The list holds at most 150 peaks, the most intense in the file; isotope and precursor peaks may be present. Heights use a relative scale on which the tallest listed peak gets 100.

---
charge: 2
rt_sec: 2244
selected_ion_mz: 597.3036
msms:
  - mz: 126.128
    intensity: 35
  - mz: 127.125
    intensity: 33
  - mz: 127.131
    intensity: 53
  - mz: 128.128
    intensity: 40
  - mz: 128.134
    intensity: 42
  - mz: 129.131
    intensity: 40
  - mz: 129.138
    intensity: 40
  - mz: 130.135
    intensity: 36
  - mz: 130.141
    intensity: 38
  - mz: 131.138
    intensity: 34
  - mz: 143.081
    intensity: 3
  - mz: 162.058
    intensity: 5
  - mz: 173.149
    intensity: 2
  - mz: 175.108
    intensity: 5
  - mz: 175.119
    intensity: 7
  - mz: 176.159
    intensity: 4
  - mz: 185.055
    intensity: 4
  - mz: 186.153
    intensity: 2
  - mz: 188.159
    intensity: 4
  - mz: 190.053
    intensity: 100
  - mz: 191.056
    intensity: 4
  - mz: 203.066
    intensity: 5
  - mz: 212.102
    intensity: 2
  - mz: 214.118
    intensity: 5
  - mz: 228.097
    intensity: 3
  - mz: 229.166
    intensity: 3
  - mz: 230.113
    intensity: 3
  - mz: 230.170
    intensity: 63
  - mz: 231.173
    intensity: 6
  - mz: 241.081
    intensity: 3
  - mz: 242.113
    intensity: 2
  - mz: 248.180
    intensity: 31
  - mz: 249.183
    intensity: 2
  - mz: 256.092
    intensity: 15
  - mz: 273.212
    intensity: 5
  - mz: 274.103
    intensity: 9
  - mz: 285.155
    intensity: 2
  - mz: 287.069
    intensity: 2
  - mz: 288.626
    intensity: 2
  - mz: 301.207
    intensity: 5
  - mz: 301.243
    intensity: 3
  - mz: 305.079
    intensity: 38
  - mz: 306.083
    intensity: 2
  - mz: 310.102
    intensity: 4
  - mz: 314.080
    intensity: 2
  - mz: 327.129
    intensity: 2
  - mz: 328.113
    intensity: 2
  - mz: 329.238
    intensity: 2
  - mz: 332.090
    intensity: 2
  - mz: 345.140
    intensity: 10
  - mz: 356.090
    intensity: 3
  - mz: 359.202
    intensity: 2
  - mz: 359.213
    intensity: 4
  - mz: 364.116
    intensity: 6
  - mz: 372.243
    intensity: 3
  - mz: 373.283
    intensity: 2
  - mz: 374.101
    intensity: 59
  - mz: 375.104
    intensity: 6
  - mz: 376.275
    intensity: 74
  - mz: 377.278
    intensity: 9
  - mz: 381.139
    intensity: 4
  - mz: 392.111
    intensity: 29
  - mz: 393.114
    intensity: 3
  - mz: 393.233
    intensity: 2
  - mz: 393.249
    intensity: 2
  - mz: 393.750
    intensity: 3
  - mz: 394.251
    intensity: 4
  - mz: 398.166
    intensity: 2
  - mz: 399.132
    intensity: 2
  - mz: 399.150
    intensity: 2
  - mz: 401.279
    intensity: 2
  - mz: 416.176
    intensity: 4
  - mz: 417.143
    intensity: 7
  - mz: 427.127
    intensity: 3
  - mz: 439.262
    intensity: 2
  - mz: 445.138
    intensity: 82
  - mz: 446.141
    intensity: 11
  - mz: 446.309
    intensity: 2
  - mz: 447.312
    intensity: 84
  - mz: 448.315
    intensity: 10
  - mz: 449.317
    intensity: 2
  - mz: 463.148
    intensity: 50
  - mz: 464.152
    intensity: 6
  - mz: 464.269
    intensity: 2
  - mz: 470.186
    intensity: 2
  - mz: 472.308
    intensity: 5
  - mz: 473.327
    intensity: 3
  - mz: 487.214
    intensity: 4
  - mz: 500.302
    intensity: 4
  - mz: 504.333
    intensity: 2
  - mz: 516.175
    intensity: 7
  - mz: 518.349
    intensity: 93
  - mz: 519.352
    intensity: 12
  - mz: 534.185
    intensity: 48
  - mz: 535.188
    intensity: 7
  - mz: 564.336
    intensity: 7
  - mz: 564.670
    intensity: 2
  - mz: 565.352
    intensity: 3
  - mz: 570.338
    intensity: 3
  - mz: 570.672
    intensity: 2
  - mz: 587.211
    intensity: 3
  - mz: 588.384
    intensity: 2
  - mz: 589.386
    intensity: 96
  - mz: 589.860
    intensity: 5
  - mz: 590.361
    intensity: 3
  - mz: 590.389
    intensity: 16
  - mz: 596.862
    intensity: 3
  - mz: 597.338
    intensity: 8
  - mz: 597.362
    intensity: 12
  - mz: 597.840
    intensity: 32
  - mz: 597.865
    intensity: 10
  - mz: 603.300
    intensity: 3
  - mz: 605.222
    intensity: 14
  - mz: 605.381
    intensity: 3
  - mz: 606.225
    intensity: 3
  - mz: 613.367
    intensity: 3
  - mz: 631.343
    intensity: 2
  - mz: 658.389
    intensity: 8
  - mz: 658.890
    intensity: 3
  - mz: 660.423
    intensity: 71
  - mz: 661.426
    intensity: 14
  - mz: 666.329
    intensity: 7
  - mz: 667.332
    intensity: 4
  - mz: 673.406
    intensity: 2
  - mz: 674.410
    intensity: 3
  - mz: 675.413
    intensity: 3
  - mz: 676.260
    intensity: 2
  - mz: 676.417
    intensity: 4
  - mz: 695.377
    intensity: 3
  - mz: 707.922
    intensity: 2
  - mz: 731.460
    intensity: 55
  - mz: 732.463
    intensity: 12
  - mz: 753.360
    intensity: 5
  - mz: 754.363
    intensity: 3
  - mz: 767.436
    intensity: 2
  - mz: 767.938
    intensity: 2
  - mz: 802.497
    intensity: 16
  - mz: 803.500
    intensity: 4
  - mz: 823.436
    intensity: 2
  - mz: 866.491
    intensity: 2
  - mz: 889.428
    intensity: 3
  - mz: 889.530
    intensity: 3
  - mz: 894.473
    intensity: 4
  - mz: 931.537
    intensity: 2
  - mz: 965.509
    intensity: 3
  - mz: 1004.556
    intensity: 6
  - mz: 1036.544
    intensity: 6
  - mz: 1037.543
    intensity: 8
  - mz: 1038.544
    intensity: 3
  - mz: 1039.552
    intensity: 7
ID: (+42.01)-M(+15.99)DSAAAAAAK(+229.16)
Assignment confidence: very strong, 99%
Theoretical neutral mass: 1192.5961 Da
Error: -2.9 ppm
Share of listed intensity explained: 81%
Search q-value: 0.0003
Order not shown by the fragments: none
Annotated peaks:
126.128  tag reporter
127.125  tag reporter
127.131  tag reporter
128.128  tag reporter
128.134  tag reporter
129.131  tag reporter
129.138  tag reporter
130.135  tag reporter
130.141  tag reporter
131.138  tag reporter
143.081  internal-AA
162.058  a1
185.055  internal-DS-H2O
190.053  b1
191.056  b1 M+1
203.066  internal-DS
212.102  internal-SAA-H2O
214.118  internal-AAA
230.113  internal-SAA
230.170  whole tag
231.173  whole tag M+1
241.081  b2-CH4SO
256.092  internal-DSA-H2O
274.103  internal-DSA
285.155  internal-AAAA
287.069  b2-H2O
305.079  b2
306.083  b2 M+1
328.113  b3-CH4SO
345.140  internal-DSAA
364.116  a3
374.101  b3-H2O
375.104  b3-H2O M+1
376.275  y1
377.278  y1 M+1
392.111  b3
393.114  b3 M+1
399.150  b4-CH4SO
445.138  b4-H2O
446.141  b4-H2O M+1
447.312  y2
448.315  y2 M+1
449.317  y2 M+2
463.148  b4
464.152  b4 M+1
470.186  b5-CH4SO
516.175  b5-H2O
518.349  y3
519.352  y3 M+1
534.185  b5
535.188  b5 M+1
587.211  b6-H2O
589.386  y4
590.389  y4 M+1
605.222  b6
606.225  b6 M+1
660.423  y5
661.426  y5 M+1
676.260  b7
731.460  y6
732.463  y6 M+1
802.497  y7
803.500  y7 M+1
889.530  y8
1004.556  y9

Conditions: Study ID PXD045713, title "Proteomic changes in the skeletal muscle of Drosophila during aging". In terms of species, the sample is from Drosophila melanogaster. The study asks how the skeletal muscle proteome of Drosophila changes with age, as part of work on the ubiquitin-conjugating enzyme UBE2D/eff in proteostasis. Thoraces from young (1-week) and old (8-week) male w1118 flies (5 biological replicates each) were TMT-labelled, pooled and fractionated, so every run holds all samples. Sample conditions: run type: fraction series; strain: w1118; material: thorax (skeletal muscle), male; mixed conditions: age 1 week and 8 weeks; fraction: 3. Enzymatic digestion was performed using trypsin. The spectra come from Orbitrap Fusion, and fragmentation was by HCD.